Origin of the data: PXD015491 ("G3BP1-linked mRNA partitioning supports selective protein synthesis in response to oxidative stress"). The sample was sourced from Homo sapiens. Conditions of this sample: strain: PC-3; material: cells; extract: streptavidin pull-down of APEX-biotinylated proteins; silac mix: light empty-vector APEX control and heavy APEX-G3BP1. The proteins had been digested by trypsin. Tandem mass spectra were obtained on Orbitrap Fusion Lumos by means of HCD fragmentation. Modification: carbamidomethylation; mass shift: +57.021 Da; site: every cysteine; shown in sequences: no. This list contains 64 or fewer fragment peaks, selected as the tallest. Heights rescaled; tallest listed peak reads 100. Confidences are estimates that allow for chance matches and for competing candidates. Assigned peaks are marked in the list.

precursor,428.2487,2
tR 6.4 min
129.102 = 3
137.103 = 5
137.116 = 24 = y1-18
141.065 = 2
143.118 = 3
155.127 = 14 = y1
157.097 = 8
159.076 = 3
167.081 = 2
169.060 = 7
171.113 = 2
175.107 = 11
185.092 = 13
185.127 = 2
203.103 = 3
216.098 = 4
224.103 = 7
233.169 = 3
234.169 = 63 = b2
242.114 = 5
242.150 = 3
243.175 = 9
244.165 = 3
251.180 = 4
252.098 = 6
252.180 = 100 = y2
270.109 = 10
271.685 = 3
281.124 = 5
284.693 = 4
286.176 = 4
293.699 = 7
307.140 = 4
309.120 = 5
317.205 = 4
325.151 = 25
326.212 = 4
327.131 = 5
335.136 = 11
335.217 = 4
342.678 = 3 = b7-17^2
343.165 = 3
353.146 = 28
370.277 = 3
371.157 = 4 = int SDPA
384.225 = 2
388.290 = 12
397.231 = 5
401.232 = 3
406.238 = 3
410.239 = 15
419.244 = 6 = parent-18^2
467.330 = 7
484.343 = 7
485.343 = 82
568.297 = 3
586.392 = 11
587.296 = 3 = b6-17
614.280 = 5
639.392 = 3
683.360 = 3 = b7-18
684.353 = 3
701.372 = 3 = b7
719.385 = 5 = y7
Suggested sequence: K(+8)PSDPAPK(+8) (fairly high)
Modified residues: a heavy SILAC label on K1 and a heavy SILAC label on K8
Monoisotopic mass: 854.4833 Da
Error: -0.5 ppm
Explained intensity: 36%
Bond coverage: 4 of 7
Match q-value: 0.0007
Protein: Class E basic helix-loop-helix protein 40 (BHLHE40, O14503)
Residues: 190-197
Observed mass: 854.483 Da